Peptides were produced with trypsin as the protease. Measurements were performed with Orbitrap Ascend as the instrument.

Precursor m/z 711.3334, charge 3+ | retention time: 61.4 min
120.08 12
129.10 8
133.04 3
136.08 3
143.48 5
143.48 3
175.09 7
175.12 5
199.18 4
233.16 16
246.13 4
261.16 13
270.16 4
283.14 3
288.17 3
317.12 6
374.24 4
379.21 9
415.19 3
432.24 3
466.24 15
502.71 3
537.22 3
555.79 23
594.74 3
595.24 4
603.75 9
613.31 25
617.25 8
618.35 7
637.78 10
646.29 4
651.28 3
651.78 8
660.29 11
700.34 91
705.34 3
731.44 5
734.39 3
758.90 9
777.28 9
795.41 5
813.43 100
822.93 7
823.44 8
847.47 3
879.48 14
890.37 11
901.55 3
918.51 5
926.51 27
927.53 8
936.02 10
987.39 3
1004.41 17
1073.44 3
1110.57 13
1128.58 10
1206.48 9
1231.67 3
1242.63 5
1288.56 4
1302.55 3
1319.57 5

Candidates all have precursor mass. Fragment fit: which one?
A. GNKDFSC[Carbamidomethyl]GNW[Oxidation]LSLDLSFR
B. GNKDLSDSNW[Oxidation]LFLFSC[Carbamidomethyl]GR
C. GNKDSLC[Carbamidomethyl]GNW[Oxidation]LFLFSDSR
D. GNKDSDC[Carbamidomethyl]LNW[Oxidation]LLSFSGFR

Result: D, GNKDSDC[Carbamidomethyl]LNW[Oxidation]LLSFSGFR.

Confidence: high
Ion assignments:
120.08: Imm-F
133.04: Imm-C(cam)
175.12: y1+
283.14: b3-NH3+
317.12: int NW[Oxidation]
379.21: y3+
415.19: b4+
466.24: y4+
502.71: b9++
555.79: y9-H2O++
594.74: b10-H2O++
595.24: b10-NH3++
603.75: b10++
613.31: y5+
617.25: b6+
651.28: b11-H2O++
651.78: b11-NH3++
660.29: b11++
700.34: y6+
705.34: prec-H2O+++
777.28: b7+
795.41: y7-H2O+
813.43: y7+
890.37: b8+
926.51: y8+
987.39: b9-NH3+
1004.41: b9+
1110.57: y9-H2O+
1128.58: y9+
1206.48: b10+
1242.63: y10+
1302.55: b11-NH3+
1319.57: b11+